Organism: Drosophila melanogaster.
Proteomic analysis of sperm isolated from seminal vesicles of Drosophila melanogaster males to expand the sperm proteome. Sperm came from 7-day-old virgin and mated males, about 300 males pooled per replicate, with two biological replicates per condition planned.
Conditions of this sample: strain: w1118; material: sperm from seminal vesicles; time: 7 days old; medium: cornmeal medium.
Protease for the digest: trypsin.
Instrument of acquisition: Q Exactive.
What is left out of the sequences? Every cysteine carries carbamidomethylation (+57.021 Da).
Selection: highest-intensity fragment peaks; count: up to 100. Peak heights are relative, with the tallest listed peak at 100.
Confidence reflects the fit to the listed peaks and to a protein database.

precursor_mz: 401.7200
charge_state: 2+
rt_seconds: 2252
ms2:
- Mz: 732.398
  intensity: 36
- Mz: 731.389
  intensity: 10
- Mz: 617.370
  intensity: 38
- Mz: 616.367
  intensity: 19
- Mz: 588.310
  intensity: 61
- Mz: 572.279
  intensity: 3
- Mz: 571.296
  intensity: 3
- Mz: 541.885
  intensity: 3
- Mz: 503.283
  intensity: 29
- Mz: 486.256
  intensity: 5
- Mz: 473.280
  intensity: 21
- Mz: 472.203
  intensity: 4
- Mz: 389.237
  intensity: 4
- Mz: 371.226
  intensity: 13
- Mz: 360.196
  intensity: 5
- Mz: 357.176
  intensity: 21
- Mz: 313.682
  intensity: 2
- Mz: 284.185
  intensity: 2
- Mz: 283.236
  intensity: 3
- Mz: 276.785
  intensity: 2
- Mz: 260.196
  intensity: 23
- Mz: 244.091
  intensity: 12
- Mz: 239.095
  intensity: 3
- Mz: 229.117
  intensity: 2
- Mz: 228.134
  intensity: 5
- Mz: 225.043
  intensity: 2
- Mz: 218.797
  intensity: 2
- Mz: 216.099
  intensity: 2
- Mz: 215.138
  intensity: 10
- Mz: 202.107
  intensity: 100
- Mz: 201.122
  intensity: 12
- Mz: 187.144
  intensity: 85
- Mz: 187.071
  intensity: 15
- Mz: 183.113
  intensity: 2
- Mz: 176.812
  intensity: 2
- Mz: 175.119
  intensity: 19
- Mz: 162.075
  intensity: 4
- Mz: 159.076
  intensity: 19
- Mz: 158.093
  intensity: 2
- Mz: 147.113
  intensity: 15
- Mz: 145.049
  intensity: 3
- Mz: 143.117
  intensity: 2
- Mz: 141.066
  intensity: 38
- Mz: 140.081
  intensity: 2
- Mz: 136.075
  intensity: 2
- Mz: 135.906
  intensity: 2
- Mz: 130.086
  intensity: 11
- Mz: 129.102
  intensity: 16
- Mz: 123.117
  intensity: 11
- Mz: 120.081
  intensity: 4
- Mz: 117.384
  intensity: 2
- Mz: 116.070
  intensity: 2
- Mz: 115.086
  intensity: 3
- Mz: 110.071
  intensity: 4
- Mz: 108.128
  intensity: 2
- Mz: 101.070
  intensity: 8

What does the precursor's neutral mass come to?
Neutral mass = 2 × (m/z − 1.00728) = 801.425 Da.

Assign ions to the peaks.
147.113  y1 +K
260.196  y2 +L
389.237  y3 +E
503.283  y4 +N
616.367  y5 +I
731.389  y6 +D
187.071  b2 +AD
129.102  y1-H2O
130.086  y1-NH3
371.226  y3-H2O
486.256  y4-NH3
159.076  a2
357.176  internal INE
472.203  internal DINE

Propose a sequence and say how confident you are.
1. ADINELK: firm